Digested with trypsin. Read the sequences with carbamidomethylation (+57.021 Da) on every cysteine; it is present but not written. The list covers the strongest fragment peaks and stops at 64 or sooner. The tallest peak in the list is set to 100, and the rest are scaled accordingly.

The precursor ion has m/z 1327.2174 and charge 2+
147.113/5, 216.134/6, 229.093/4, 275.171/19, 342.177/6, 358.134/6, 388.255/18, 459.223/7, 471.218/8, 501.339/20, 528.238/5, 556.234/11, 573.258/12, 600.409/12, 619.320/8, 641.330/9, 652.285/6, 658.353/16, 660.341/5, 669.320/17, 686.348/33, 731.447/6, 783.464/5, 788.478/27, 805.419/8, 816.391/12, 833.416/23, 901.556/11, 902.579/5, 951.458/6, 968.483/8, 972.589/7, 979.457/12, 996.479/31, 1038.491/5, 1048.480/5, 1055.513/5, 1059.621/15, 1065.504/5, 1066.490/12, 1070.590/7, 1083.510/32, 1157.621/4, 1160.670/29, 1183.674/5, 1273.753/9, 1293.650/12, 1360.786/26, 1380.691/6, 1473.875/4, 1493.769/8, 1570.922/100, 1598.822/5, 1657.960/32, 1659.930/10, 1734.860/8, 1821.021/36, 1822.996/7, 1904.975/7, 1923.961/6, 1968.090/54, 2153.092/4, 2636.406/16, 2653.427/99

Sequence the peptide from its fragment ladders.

Precursor record: m/z 1327.2174 | charge 2+ | neutral mass 2652.420 Da.

y ladder as read from the C-terminus, with water plus a proton (19.018) as the base:
y1 147.113: +128.095 = K
y ion 275.171: +128.058 = possibly Q, or A + G (order not shown)
y ion 388.255: +113.084 = L/I
y ion 501.339: +113.084 = L/I
y ion 600.409: +99.070 = V
y ion 731.447: +131.038 = M
y ion 788.478: +57.031 = G
y ion 901.556: +113.078 = L/I
y ion 972.589: +71.033 = A
y ion 1059.621: +87.032 = S
y ion 1160.670: +101.049 = T
y ion 1273.753: +113.083 = L/I
y ion 1360.786: +87.033 = S
y ion 1473.875: +113.089 = L/I
y ion 1570.922: +97.047 = P
y ion 1657.960: +87.038 = S
y ion 1821.021: +163.061 = Y
y ion 1968.090: +147.069 = F
What is left from the last y ion to MH+: 685.34 = an unresolved gap

Stepping through the b ions from the N-terminus, beginning from a proton (1.007):
b2 216.134: +215.127 = possibly K + S (order not shown)
b4 459.223: +243.089 = possibly D + Q, or E + N, or G + W (order not shown)
b5 573.258: +114.035 = N
b6 686.348: +113.090 = L/I
b7 833.416: +147.068 = F
b8 996.479: +163.063 = Y
b9 1083.510: +87.031 = S
b11 1293.650: +210.140 = possibly L/I + P (order not shown)
b12 1380.691: +87.041 = S
b13 1493.769: +113.078 = L/I
b ion 2153.092: +659.323 = an unresolved gap

So far the sequence reads {215.127}{243.089}NLFYSPLSLTSALGMVLL{128.058}K, with masses in place of the unread parts. L is written for L/I.

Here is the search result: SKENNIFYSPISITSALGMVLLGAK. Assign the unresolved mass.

SK accounts for the 215.127 gap (calc. 215.127).
EN accounts for the 243.089 gap (calc. 243.086).
GA accounts for the 128.058 gap (calc. 128.059).
The peptide's calculated mass is 2652.420 Da.

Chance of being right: 0.99
Identified fragments: y1 (147.113), b2 (216.134), internal NN (229.093), y3 (275.171), internal NNI (342.177), internal ENN (358.134), y4 (388.255), b4 (459.223), internal ENNI (471.218), y5 (501.339), b5-NH3 (556.234), b5 (573.258), y6 (600.409), a6 (658.353), b6-NH3 (669.320), b6 (686.348), y7 (731.447), y8 (788.478), a7 (805.419), b7-NH3 (816.391), b7 (833.416), y9 (901.556), a8 (968.483), y10 (972.589), b8-NH3 (979.457), b8 (996.479), a9 (1055.513), y11 (1059.621), b9-H2O (1065.504), b9-NH3 (1066.490), b9 (1083.510), y12 (1160.670), y13 (1273.753), b11 (1293.650), y14 (1360.786), b12 (1380.691), y15 (1473.875), b13 (1493.769), y16 (1570.922), y17 (1657.960), b16-H2O (1734.860), y18 (1821.021), b18-H2O (1904.975), y19 (1968.090), b20 (2153.092), parent (2653.427)